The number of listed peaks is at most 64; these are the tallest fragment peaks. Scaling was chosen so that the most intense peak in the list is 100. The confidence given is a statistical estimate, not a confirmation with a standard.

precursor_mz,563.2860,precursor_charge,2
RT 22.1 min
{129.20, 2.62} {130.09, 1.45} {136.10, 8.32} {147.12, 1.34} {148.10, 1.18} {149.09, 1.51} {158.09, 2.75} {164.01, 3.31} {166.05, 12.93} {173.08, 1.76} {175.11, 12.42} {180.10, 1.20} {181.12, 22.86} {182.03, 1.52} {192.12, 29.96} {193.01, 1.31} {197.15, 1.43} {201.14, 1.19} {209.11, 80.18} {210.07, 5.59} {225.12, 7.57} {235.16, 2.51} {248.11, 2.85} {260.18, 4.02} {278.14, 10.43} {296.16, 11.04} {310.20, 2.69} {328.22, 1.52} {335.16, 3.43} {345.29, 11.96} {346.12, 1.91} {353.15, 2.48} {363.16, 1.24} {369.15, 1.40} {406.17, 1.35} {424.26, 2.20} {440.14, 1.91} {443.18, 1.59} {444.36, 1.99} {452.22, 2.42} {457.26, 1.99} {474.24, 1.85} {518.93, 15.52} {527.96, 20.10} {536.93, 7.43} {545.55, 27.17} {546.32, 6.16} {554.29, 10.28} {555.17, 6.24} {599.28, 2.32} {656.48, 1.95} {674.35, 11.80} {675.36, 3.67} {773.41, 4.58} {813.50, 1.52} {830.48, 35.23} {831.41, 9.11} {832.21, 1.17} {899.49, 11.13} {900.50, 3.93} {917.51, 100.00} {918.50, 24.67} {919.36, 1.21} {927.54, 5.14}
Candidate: AHSGVEAEGLR
Confidence: confident
Close rivals: none found
Error: +0.0 ppm; Backbone bonds with an ion: 7 of 10; Organism: Mycolicibacterium smegmatis; Neutral mass: 1124.557 Da
Ion assignments:
158.09 → y1-NH3
175.11 → y1
181.12 → a2
192.12 → b2-NH3
209.11 → b2
278.14 → b3-H2O
296.16 → b3
335.16 → b4-H2O
345.29 → y3
353.15 → b4
424.26 → a5
452.22 → b5
518.93 → y10-H2O(2+)
527.96 → y10(2+)
554.29 → parent-H2O(2+)
674.35 → y6
675.36 → y6 iso1
773.41 → y7
830.48 → y8
831.41 → y8 iso1
899.49 → y9-H2O
917.51 → y9
918.50 → y9 iso1

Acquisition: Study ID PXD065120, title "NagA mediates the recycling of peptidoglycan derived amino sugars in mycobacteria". The analysed material came from Mycolicibacterium smegmatis. Experimental condition: material: whole cells; medium: Middlebrook 7H9; time: mid-exponential phase (OD600 0.8); genotype: nagA deletion mutant. Protease: trypsin. The peptides were measured on Orbitrap Fusion. Low-resolution MS/MS; allow 0.5 m/z on fragment masses.